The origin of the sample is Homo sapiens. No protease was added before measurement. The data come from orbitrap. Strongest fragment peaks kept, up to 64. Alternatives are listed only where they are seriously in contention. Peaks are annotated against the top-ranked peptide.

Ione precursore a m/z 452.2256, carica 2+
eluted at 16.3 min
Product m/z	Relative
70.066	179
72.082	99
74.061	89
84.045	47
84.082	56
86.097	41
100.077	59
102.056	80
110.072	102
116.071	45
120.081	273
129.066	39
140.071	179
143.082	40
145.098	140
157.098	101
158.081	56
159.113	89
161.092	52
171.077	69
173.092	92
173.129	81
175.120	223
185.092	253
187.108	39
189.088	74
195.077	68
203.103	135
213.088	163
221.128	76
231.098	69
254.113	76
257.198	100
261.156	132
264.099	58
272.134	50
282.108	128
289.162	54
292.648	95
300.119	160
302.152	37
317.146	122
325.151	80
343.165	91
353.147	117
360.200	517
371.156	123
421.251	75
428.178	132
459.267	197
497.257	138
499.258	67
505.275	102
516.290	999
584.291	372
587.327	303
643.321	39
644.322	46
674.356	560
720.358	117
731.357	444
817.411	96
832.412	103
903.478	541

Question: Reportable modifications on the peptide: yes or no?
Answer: No, nothing to report.

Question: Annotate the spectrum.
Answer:
y1 +R	175.120
y5	497.257
y6 +S	584.291
y6²⁺	292.648
y7 +F	731.357
y8 +T	832.412
b2 +AT	173.092
b3-H2O	302.152
a2	145.098
imm. T	74.061
imm. H	110.072
imm. F	120.081

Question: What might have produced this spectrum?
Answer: ATFSGHGAR
Probability correct: 95%

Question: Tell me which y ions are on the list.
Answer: y1, y5, y6, y7 and y8.

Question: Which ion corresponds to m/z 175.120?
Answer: The peak at m/z 175.120 is y1: the last residue (R), charge 1+.

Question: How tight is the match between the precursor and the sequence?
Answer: Expected m/z 452.2252; deviation +0.9 ppm.